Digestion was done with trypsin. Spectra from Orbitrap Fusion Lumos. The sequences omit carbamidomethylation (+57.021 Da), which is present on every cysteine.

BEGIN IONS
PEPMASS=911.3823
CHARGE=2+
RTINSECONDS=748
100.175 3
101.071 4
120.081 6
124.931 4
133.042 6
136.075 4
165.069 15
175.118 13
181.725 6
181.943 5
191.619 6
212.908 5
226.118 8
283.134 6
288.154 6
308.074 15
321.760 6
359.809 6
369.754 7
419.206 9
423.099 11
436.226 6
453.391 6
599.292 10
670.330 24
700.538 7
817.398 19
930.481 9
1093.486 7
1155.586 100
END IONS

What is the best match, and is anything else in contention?
M[+15.9949]CDEDPQLFAYNFR
Estimated probability: 0.99

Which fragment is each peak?
101.071 (imm Q) | 120.081 (imm F) | 133.042 (imm C(cam)) | 136.075 (imm Y) | 175.118 (y1+) | 226.118 (int PQ) | 308.074 (b2+) | 419.206 (y3-NH3+) | 423.099 (b3+) | 436.226 (y3+) | 599.292 (y4+) | 670.330 (y5+) | 817.398 (y6+) | 930.481 (y7+) | 1155.586 (y9+)